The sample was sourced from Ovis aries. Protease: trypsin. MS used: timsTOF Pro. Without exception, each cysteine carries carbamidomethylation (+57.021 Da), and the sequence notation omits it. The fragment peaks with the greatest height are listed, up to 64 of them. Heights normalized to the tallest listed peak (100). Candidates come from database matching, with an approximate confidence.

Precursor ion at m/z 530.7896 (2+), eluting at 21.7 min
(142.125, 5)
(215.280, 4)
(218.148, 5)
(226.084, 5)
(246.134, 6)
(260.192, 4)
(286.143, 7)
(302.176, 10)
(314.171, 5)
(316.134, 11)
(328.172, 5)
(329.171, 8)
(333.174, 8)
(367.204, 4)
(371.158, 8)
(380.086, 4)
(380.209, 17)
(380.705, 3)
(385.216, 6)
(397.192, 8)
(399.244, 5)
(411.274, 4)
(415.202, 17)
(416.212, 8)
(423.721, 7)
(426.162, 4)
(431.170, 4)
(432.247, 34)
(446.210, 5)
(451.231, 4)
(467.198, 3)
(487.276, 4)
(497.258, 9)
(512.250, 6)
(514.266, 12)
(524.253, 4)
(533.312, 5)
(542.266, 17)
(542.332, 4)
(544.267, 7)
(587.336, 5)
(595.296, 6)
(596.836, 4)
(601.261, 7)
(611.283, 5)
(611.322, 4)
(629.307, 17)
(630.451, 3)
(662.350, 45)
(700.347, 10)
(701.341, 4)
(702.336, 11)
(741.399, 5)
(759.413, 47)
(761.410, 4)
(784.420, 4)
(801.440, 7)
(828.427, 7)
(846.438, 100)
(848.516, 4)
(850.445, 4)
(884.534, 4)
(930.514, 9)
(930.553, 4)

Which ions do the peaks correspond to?
846.438 y8, 759.413 y7, 662.350 y6, 432.247 y4, 542.266 int PMVVD, 380.209 y7 2+, 415.202 y8-NH3 2+, 316.134 int SPM, 302.176 b3, 333.174 y3, 423.721 y8 2+, 828.427 y8-H2O, 512.250 b5-H2O, 218.148 y2, 314.171 int VVD, 741.399 y7-H2O, 611.322 b6-H2O

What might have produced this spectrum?
  TISPMVVDAK (prob. 0.99)